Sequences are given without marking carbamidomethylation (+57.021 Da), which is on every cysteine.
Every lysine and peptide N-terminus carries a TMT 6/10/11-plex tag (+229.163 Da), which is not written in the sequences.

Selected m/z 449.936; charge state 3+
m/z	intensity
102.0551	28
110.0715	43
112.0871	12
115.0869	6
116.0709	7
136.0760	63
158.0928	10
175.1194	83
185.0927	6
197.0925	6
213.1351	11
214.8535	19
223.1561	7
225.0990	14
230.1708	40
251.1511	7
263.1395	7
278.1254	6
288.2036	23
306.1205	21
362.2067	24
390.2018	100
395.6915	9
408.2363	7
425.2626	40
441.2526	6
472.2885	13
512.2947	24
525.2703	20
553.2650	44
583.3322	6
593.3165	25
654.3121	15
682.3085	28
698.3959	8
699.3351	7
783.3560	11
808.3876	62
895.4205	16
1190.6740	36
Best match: QCAQVKR - weak, 60%; another sequence or form - weak, 40%
Observed mass: 1346.786 Da
Ions assigned:
175.1194  y1
158.0928  y1-NH3
699.3351  b4-H2O
112.0871  imm R-NH3
230.1708  intact tag

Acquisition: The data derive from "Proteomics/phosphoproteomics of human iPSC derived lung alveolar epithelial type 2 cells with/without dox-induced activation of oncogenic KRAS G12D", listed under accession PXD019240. Organism(s): Homo sapiens. Sample details: strain: iPSC line with NKX2-1 GFP and SFTPC tdTomato reporters; material: iPSC-derived alveolar epithelial type 2 cells; genotype: doxycycline-inducible KRAS G12D in AAVS1; extract: whole proteome; tmt mix: doxycycline vs vehicle. The enzyme used for digestion was trypsin. The instrument in this experiment was Q Exactive HF-X. The software merged each recognised isotope cluster into one peak at charge 1.